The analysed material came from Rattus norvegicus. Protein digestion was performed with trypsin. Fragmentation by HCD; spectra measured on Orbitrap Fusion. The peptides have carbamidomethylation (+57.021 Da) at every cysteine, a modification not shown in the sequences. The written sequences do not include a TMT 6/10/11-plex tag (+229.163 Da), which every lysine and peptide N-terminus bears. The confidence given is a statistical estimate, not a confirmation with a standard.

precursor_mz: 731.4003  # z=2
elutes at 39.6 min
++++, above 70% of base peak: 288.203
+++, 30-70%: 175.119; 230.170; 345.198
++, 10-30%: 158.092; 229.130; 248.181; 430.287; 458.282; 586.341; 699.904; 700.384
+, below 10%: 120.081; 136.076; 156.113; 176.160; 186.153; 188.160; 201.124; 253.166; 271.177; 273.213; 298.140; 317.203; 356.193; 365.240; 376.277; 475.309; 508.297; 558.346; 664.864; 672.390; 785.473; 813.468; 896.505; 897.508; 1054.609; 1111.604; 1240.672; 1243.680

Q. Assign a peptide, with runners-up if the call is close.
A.
- DLQNLM[+15.9949]VDLR, probability 0.99

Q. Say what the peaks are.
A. 175.119 is y1; 288.203 is y2; 345.198 is b1; 458.282 is b2; 586.341 is b3; 700.384 is b4; 813.468 is b5; 158.092 is y1-NH3; 271.177 is y2-NH3; 896.505 is b6-CH4SO; 317.203 is a1; 430.287 is a2; 558.346 is a3; 672.390 is a4; 785.473 is a5; 356.193 is LQN internal; 230.170 is cleaved tag